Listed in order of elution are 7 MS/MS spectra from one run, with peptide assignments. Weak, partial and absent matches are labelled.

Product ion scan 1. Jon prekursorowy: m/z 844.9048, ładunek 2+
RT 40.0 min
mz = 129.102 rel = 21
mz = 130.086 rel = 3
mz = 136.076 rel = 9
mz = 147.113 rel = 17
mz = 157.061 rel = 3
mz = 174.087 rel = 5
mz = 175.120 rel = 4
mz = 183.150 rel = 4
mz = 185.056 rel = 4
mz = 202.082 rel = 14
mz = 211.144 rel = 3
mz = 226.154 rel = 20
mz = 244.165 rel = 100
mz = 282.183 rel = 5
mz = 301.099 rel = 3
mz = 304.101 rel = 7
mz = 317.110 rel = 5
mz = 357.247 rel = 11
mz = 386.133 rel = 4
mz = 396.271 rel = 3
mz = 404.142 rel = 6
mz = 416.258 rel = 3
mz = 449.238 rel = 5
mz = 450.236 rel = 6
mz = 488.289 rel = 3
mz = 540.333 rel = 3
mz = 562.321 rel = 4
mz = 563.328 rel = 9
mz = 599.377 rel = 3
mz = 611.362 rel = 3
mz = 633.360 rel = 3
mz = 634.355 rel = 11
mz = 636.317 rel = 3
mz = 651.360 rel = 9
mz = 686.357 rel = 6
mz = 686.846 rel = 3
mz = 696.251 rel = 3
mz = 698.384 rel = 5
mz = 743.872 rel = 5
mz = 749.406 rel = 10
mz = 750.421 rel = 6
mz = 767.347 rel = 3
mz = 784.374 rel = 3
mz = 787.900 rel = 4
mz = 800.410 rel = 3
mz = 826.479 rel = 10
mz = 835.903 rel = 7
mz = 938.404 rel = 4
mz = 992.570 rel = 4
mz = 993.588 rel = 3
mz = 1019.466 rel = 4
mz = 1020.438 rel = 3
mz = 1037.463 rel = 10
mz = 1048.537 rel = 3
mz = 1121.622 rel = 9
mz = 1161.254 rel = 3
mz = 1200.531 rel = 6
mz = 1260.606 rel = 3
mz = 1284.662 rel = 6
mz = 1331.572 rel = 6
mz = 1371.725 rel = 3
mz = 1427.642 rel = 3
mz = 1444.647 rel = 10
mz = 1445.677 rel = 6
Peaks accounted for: 129.102 -> y1-H2O; 130.086 -> y1-NH3; 136.076 -> Y immonium; 147.113 -> y1; 174.087 -> a2; 183.150 -> int LP-CO; 185.056 -> b2-NH3; 202.082 -> b2; 211.144 -> int LP; 244.165 -> y2; 317.110 -> b3; 357.247 -> y3; 386.133 -> b4-H2O; 404.142 -> b4; 488.289 -> y4; 651.360 -> y5; 686.357 -> y11++; 696.251 -> b6; 743.872 -> y12++; 750.421 -> y6; 835.903 -> parent-NH3++; 938.404 -> b8; 992.570 -> y8; 1019.466 -> b9-H2O; 1020.438 -> b9-NH3; 1037.463 -> b9; 1121.622 -> y9; 1200.531 -> b10; 1284.662 -> y10; 1331.572 -> b11; 1371.725 -> y11; 1427.642 -> b12-NH3; 1444.647 -> b12
Leading candidate: NSDSYENKVYMLPK as its M+1 isotope
Confidence: 0.99

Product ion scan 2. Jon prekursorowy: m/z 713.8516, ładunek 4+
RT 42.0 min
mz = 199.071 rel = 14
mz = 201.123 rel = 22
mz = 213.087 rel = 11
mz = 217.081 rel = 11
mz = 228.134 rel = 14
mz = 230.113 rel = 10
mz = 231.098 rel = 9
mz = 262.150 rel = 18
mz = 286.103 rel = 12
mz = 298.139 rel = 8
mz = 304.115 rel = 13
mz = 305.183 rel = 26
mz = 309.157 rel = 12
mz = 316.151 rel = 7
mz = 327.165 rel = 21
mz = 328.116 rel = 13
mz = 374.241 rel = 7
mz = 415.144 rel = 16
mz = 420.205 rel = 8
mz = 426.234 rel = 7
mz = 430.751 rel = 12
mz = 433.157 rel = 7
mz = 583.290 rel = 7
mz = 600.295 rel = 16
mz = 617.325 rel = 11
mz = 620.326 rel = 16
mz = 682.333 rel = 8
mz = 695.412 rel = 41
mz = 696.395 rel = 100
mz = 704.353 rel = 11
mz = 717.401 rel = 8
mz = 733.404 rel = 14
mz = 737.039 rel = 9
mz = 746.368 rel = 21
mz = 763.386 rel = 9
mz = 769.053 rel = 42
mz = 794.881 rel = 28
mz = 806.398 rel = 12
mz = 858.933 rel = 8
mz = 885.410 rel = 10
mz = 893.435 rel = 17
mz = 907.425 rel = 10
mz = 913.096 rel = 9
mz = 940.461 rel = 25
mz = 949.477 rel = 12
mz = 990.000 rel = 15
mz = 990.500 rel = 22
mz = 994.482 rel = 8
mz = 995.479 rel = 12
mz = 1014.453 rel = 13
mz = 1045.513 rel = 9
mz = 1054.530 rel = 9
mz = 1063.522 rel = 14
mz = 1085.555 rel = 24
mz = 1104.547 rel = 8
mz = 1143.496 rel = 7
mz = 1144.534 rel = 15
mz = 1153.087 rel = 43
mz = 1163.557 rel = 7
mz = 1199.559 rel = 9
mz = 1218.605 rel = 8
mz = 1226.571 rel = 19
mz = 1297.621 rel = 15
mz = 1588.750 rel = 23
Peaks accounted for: 201.123 -> b2; 286.103 -> int SDT-H2O; 298.139 -> b3-H2O; 304.115 -> int SDT; 305.183 -> y3; 309.157 -> int PTQ-H2O; 316.151 -> b3; 327.165 -> int PTQ; 420.205 -> y4; 426.234 -> int PTQV; 433.157 -> int SDTE; 620.326 -> y6; 733.404 -> y7; 746.368 -> y14++; 769.053 -> y21+++; 794.881 -> y15++; 858.933 -> y16++; 913.096 -> y25+++; 940.461 -> y17++; 949.477 -> y9; 990.000 -> y18++; 990.500 -> y18++ isotope; 1045.513 -> y10-H2O; 1063.522 -> y10; 1104.547 -> y20++; 1153.087 -> y21++; 1226.571 -> y11; 1297.621 -> y12; 1588.750 -> y15
Leading candidate: LSDTEPTQVYKPGHAYNSELSLDGTK as its M+2 isotope
Confidence: 0.99

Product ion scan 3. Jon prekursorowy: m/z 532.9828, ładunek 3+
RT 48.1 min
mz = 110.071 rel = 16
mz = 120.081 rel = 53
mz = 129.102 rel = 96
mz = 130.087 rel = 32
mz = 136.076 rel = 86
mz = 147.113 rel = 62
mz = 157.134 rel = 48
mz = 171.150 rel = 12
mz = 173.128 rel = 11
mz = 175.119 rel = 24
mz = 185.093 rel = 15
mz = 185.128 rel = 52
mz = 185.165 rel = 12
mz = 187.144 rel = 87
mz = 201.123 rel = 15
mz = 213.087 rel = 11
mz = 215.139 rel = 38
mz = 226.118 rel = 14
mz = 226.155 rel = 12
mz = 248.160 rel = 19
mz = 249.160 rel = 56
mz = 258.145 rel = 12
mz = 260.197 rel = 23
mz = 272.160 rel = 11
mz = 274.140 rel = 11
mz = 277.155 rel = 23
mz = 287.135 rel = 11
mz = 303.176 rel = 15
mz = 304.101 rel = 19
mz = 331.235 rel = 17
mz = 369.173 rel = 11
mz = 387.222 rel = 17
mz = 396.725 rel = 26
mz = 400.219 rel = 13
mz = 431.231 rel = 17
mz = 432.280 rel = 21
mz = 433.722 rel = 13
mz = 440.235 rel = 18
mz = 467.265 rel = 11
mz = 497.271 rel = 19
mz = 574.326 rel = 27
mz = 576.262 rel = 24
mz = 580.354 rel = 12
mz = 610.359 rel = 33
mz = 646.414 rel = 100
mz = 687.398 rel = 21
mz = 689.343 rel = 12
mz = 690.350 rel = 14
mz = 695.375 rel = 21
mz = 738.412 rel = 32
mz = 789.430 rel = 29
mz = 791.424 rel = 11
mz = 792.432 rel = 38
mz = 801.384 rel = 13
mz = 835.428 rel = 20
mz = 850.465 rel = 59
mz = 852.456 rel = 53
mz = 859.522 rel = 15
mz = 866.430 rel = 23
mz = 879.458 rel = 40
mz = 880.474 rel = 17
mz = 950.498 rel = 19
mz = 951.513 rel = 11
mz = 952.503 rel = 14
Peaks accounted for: 129.102 -> y1-H2O; 130.087 -> y1-NH3; 147.113 -> y1; 226.155 -> b2; 260.197 -> y2; 274.140 -> int TTA; 331.235 -> y3; 387.222 -> int LTTA; 432.280 -> y4; 467.265 -> b8-H2O++; 497.271 -> b4; 574.326 -> b10-H2O++; 610.359 -> b5; 646.414 -> y6; 738.412 -> b6; 835.428 -> b7-NH3; 852.456 -> b7; 859.522 -> y8; 951.513 -> b8
Leading candidate: KPQE[Methyl]LQNVLTTALK
Confidence: 0.85

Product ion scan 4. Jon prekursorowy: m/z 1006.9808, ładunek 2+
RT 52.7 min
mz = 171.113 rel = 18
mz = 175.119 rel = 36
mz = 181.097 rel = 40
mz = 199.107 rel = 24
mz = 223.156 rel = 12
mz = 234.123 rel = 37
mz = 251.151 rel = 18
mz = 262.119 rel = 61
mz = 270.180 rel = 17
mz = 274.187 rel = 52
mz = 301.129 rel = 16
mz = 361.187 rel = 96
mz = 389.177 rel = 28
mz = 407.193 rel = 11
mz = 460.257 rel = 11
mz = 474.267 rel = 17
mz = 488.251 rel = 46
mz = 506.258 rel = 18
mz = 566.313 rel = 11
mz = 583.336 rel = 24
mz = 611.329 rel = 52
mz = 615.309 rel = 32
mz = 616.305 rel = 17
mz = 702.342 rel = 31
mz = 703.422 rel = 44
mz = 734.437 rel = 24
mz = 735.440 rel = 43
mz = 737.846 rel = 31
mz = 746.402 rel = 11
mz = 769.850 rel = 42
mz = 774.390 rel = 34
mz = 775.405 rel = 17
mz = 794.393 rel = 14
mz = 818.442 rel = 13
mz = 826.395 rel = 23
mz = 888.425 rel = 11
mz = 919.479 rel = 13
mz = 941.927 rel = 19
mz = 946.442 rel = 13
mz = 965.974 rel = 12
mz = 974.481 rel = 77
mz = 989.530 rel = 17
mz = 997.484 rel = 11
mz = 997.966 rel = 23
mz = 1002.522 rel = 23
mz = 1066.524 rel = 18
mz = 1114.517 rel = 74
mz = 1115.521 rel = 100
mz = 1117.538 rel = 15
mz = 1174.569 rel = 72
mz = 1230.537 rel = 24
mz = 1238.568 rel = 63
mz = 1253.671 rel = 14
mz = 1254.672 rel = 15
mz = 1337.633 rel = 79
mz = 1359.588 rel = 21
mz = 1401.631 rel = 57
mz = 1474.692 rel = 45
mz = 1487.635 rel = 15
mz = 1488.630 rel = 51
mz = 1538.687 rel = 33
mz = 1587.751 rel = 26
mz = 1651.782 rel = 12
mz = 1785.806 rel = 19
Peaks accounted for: 175.119 -> y1; 234.123 -> a2; 262.119 -> b2; 361.187 -> b3; 474.267 -> b4; 583.336 -> a5; 611.329 -> b5; 737.846 -> y13-CH4SO++; 746.402 -> a6; 769.850 -> y13++; 774.390 -> b6; 794.393 -> y14-CH4SO++; 818.442 -> y7; 826.395 -> y14++; 919.479 -> y8; 946.442 -> b8; 974.481 -> parent-CH4SO++; 997.484 -> parent-H2O++; 997.966 -> parent-NH3++; 1002.522 -> y9-CH4SO; 1066.524 -> y9; 1174.569 -> y11-CH4SO; 1238.568 -> y11; 1337.633 -> y12-CH4SO; 1401.631 -> y12; 1474.692 -> y13-CH4SO; 1538.687 -> y13; 1651.782 -> y14
Leading candidate: NFVLHYGDM[Oxidation]TDSTNLIR as its M+1 isotope
Confidence: 0.99

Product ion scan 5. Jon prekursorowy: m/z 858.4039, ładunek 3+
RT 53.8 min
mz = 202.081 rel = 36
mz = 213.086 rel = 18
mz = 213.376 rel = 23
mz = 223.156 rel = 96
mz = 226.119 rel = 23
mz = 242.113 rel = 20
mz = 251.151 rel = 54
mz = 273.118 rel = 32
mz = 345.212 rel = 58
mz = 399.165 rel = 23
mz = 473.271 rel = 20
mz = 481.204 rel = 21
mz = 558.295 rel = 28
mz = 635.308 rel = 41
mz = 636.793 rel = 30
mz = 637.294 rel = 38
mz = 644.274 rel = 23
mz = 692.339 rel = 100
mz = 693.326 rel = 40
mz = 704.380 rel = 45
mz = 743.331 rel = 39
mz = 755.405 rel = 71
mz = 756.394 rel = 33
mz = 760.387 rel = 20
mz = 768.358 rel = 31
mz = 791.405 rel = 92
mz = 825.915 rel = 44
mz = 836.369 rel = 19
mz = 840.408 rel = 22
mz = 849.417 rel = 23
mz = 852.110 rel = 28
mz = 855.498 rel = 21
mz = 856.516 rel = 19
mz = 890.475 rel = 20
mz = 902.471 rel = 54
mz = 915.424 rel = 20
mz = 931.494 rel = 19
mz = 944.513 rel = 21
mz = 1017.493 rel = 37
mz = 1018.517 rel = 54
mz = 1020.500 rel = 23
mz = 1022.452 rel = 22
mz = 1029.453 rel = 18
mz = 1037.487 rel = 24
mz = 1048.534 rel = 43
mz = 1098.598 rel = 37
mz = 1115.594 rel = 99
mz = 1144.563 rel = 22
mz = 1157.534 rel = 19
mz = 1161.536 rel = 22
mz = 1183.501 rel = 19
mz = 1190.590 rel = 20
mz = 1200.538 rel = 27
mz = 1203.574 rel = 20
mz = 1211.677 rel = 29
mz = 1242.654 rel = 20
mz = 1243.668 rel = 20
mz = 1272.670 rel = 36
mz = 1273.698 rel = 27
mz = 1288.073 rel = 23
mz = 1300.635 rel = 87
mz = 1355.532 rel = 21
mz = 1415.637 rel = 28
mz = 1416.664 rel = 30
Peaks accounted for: 223.156 -> a2; 226.119 -> int GAP; 251.151 -> b2; 345.212 -> y3; 399.165 -> int DPW; 473.271 -> y5; 481.204 -> b4; 636.793 -> b11++; 637.294 -> b11++ isotope; 644.274 -> b5; 743.331 -> b6; 755.405 -> y8; 902.471 -> y9; 915.424 -> b8; 1017.493 -> y10; 1029.453 -> b9; 1037.487 -> y19-H2O++; 1161.536 -> y21++; 1203.574 -> y11; 1300.635 -> y12; 1415.637 -> y13
Leading candidate: HIDDYVTANKDPWDFPNAGAPTK as its M+1 isotope
Confidence: 0.45
Competing matches: HIDDYVTAN[Deamidated]KDPWDFPNAGAPTK (0.30)

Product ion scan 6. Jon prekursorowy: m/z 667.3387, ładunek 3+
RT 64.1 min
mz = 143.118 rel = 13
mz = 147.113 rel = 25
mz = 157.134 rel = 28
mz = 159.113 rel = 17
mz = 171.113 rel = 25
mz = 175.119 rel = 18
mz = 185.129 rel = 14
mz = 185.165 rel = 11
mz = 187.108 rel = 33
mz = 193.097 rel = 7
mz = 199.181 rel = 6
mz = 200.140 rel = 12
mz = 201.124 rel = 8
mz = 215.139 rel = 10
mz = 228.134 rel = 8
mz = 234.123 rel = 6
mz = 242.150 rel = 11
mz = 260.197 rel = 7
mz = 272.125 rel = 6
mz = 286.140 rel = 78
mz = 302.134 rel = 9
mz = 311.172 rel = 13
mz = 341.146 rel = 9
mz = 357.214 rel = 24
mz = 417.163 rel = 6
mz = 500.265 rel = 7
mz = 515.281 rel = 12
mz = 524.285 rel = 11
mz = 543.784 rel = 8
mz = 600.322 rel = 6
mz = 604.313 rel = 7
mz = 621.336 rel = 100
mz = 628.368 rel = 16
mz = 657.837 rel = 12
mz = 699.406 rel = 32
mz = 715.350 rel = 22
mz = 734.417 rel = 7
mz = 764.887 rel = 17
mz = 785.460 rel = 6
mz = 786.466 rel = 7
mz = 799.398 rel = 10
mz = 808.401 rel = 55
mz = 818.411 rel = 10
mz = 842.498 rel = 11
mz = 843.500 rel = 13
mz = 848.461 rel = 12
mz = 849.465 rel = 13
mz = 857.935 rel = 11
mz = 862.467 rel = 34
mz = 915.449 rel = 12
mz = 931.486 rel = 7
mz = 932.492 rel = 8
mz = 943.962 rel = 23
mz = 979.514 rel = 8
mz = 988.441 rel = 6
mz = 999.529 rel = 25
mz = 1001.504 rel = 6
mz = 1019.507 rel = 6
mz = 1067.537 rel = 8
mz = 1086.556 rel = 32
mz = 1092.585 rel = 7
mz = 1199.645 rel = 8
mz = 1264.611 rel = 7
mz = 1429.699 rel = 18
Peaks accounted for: 143.118 -> a2; 147.113 -> y1; 157.134 -> int AI-CO; 159.113 -> int VS-CO; 171.113 -> b2; 185.129 -> int AI; 187.108 -> int VS; 201.124 -> int LS; 260.197 -> y2; 272.125 -> int GDV; 286.140 -> b3; 302.134 -> int DVS; 417.163 -> int SVDD; 500.265 -> y9++; 515.281 -> y5; 543.784 -> y10++; 600.322 -> y11++; 628.368 -> y6; 657.837 -> y12++; 699.406 -> y7; 715.350 -> y13++; 764.887 -> y14++; 799.398 -> y15-H2O++; 808.401 -> y15++; 857.935 -> y16++; 862.467 -> y8; 915.449 -> y17++; 943.962 -> y18++; 999.529 -> y9; 1086.556 -> y10; 1199.645 -> y11; 1429.699 -> y13
Leading candidate: LGDVSVDDLSHYAIDGT[Dehydrated]IK
Confidence: 0.45
Competing matches: LGDVSVDDLSHYAID[Dehydrated]GTIK (0.45)

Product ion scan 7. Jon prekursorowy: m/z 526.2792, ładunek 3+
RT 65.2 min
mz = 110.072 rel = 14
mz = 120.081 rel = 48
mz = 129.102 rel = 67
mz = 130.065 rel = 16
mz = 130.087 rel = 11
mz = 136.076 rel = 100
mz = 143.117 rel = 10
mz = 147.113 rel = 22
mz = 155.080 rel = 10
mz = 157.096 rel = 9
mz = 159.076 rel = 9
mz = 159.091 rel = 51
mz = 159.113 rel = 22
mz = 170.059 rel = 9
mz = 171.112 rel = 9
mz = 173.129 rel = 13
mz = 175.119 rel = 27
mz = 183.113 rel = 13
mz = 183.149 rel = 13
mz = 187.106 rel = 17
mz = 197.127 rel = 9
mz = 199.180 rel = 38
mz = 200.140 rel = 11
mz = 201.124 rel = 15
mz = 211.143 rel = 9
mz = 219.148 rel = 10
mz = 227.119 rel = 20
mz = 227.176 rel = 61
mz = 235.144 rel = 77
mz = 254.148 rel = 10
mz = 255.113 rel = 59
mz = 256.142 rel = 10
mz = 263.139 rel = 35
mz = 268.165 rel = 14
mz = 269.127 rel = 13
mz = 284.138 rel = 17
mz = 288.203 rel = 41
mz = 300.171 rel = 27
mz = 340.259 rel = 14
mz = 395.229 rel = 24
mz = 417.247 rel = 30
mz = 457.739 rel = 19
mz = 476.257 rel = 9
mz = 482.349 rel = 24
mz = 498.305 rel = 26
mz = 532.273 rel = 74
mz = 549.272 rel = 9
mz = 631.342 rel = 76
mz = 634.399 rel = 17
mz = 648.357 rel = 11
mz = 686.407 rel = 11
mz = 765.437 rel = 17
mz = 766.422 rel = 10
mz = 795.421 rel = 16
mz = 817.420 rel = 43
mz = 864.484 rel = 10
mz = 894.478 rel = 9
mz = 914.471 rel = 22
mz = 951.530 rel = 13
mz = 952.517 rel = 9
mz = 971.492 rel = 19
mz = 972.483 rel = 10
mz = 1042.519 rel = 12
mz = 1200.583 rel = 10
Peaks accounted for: 136.076 -> Y immonium; 155.080 -> int GP; 159.076 -> int SA; 159.091 -> W immonium; 173.129 -> int IS-CO; 175.119 -> y1; 183.113 -> int IS-H2O; 201.124 -> int IS; 235.144 -> a2; 256.142 -> int PW-CO; 263.139 -> b2; 284.138 -> int PW; 288.203 -> y2; 417.247 -> y3; 457.739 -> y7++; 532.273 -> y4; 631.342 -> y5; 817.420 -> y6; 914.471 -> y7; 971.492 -> y8
Leading candidate: YVISAAGPWVDELR as its M+1 isotope
Confidence: 0.99

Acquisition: The biological material was derived from Maribacter sp. MAR_2009_72. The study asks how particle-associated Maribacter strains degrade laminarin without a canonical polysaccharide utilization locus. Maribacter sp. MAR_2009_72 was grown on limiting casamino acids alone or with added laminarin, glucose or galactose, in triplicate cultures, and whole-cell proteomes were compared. Recorded for this sample: strain: MAR_2009_72 (DSM 29384); material: cells; medium: HaHa_100V with 0.3 g/L casamino acids; treatment: galactose; dose: 2 g/L; time: harvest at OD600 0.25. Digestion: trypsin. Instrument used: Q Exactive HF. Fragmentation used: HCD.